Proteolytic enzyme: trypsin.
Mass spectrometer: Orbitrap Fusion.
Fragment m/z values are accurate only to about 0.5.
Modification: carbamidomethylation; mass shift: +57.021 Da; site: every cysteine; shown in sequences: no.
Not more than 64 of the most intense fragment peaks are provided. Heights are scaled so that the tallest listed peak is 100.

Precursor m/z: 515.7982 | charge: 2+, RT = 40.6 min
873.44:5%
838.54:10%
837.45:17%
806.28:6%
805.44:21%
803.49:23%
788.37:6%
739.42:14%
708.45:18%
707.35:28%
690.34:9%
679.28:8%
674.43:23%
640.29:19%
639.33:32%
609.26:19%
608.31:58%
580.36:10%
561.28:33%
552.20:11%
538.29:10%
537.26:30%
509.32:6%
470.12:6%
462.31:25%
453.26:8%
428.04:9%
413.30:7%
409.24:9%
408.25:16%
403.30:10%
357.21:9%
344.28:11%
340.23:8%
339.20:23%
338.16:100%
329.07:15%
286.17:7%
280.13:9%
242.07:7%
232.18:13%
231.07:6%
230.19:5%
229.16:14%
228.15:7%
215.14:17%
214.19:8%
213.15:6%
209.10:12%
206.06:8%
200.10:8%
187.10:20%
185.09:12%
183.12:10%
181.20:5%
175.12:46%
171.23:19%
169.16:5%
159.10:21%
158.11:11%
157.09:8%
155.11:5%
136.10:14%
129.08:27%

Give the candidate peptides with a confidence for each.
{"AGVEIVVSTR": 0.99}

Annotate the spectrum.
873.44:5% n/a
838.54:10% n/a
837.45:17% n/a
806.28:6% n/a
805.44:21% n/a
803.49:23% y7
788.37:6% n/a
739.42:14% n/a
708.45:18% n/a
707.35:28% n/a
690.34:9% n/a
679.28:8% n/a
674.43:23% y6
640.29:19% n/a
639.33:32% n/a
609.26:19% n/a
608.31:58% n/a
580.36:10% n/a
561.28:33% y5
552.20:11% n/a
538.29:10% n/a
537.26:30% n/a
509.32:6% n/a
470.12:6% n/a
462.31:25% y4
453.26:8% b5-17
428.04:9% n/a
413.30:7% n/a
409.24:9% n/a
408.25:16% n/a
403.30:10% n/a
357.21:9% b4
344.28:11% n/a
340.23:8% n/a
339.20:23% n/a
338.16:100% y6^2
329.07:15% n/a
286.17:7% n/a
280.13:9% n/a
242.07:7% n/a
232.18:13% n/a
231.07:6% n/a
230.19:5% n/a
229.16:14% n/a
228.15:7% b3
215.14:17% n/a
214.19:8% n/a
213.15:6% n/a
209.10:12% n/a
206.06:8% n/a
200.10:8% a3
187.10:20% n/a
185.09:12% n/a
183.12:10% n/a
181.20:5% n/a
175.12:46% y1
171.23:19% n/a
169.16:5% n/a
159.10:21% n/a
158.11:11% y1-17
157.09:8% y1-18
155.11:5% n/a
136.10:14% n/a
129.08:27% b2